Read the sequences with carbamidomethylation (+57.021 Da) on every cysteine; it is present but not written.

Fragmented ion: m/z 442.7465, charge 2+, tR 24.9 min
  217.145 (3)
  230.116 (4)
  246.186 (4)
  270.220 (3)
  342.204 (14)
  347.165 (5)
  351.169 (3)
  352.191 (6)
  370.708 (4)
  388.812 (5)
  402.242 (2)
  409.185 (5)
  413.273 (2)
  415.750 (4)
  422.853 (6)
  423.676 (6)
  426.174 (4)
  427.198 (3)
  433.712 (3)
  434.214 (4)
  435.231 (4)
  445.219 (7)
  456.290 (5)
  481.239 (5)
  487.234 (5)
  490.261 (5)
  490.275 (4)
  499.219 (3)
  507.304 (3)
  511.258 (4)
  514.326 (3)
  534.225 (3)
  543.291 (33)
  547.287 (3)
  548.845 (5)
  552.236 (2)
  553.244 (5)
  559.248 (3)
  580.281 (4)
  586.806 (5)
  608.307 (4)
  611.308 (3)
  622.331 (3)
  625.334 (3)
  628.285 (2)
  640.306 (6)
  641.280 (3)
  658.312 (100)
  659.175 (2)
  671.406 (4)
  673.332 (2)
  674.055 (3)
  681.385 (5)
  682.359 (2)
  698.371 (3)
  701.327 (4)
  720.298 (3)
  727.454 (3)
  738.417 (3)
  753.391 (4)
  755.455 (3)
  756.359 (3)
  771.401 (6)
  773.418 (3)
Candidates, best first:
#1 LIDVPN[Deamidated]GR | 85%
Formula: C38H65N11O13 | Theoretical neutral mass: 883.4763 Da | Backbone bonds with an ion: 4 of 7 | Measured neutral mass: 883.478 Da
Peaks accounted for: b3 (342.204), y3 (347.165), y4-NH3 (427.198), y5 (543.291), y6-H2O (640.306), y6-NH3 (641.280), y6 (658.312), y7-H2O (753.391), y7 (771.401)

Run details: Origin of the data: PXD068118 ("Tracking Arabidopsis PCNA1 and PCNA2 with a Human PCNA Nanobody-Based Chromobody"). Organism(s): Arabidopsis thaliana. Sample conditions: material: flower buds; treatment: pull-down with RFP-Trap; extract: formaldehyde cross-linked RFP-Trap immunoprecipitate. Digestion protease: trypsin. Which instrument? timsTOF Pro 2.